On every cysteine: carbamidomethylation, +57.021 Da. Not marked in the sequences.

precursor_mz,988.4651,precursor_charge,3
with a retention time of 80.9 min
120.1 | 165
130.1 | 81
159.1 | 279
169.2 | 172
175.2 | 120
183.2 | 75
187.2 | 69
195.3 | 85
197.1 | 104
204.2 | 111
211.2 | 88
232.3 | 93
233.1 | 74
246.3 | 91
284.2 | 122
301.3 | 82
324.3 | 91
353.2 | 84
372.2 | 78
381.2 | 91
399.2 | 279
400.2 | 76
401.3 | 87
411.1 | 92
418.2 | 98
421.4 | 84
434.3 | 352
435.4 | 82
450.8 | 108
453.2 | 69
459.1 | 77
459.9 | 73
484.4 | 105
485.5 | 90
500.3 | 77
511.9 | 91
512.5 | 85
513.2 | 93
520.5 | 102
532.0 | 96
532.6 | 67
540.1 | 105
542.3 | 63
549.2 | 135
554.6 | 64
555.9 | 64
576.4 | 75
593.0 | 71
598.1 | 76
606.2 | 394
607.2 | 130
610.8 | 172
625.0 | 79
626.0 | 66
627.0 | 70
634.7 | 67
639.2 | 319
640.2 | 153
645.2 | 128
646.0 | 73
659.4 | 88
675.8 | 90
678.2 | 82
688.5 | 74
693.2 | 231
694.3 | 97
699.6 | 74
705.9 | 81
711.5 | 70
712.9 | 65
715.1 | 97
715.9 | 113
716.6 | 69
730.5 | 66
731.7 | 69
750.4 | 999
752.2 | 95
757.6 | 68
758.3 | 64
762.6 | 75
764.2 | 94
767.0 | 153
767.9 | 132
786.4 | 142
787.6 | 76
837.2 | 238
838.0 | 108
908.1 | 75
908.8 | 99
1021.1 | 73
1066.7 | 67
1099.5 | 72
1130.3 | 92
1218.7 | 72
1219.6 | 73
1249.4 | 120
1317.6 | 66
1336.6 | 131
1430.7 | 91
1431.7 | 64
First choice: GHESEVFICAWNPVSDLLASGSGDSTAR selected as M+1 (90%)
Modified residues: only the fixed ones
Elemental formula: C126H192N36O45S
Monoisotopic mass: 2961.3563 Da
Observed mass: 2962.373 Da (M+1 peak)
What each peak is: 120.1: imm. F; 159.1: imm. W; 175.2: y1+; 246.3: y2+; 411.1: b4+; 434.3: y4+; 435.4: y4+ isotope; 540.1: b5+; 549.2: y5+; 606.2: y6+; 607.2: y6+ isotope; 639.2: b6+; 640.2: b6+ isotope; 693.2: y7+; 694.3: y7+ isotope; 715.9: b12++; 750.4: y8+; 764.2: b13++; 767.0: y16++; 786.4: b7+; 787.6: b7+ isotope; 837.2: y9+; 838.0: y9+ isotope; 1130.3: b10+; 1249.4: y13+; 1336.6: y14+; 1430.7: b12+; 1431.7: b12+ isotope

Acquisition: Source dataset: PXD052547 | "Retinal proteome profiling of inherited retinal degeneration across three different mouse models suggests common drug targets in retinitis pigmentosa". The origin of the sample is Mus musculus. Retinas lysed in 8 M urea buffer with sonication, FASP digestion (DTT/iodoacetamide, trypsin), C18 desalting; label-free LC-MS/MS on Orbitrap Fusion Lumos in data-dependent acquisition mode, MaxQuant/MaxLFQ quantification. Experimental condition: material: retina; genotype: RhoP23H/WT heterozygous; health: retinitis pigmentosa model (autosomal dominant). Protein digestion was performed with trypsin. For these measurements the instrument was Orbitrap Fusion Lumos and fragmentation was done by HCD. Fragment tolerance: 0.5 m/z.